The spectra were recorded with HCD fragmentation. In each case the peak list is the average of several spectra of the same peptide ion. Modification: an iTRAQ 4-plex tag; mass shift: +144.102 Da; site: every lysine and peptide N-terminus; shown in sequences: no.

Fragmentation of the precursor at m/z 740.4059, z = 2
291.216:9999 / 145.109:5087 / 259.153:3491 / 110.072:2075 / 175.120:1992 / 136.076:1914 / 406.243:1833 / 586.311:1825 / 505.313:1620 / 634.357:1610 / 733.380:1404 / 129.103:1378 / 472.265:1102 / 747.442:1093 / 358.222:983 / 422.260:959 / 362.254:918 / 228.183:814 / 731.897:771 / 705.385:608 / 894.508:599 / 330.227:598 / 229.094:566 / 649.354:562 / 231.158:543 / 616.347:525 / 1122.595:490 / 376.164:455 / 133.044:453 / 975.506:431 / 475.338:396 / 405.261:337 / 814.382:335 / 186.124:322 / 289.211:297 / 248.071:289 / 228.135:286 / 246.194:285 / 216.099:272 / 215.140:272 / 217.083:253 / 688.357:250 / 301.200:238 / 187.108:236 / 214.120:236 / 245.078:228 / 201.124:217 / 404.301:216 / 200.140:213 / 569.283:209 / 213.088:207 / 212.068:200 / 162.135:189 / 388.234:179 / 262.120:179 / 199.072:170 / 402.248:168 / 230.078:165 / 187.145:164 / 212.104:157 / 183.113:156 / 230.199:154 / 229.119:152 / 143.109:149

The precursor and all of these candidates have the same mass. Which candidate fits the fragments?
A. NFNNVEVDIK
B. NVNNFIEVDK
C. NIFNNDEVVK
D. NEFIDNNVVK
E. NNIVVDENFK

B fits best. Number of matched b and y ions: 5 for A, 13 for B, 2 for C, 2 for D and 2 for E.

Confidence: near certain
Identified fragments: [(145.109, "intact tag"), (186.124, "internal VN-CO"), (201.124, "internal EV-CO"), (214.120, "internal VN"), (229.094, "internal NN"), (229.119, "internal EV"), (231.158, "a1+"), (259.153, "b1+"), (262.120, "internal NF"), (291.216, "y1+"), (330.227, "a2+"), (358.222, "b2+"), (376.164, "internal NNF"), (388.234, "y2-H2O+"), (406.243, "y2+"), (472.265, "b3+"), (505.313, "y3+"), (569.283, "b4-NH3+"), (586.311, "b4+"), (616.347, "y4-H2O+"), (634.357, "y4+"), (705.385, "a5+"), (731.897, "p-NH3++"), (733.380, "b5+"), (747.442, "y5+"), (894.508, "y6+"), (975.506, "b7+"), (1122.595, "y8+")]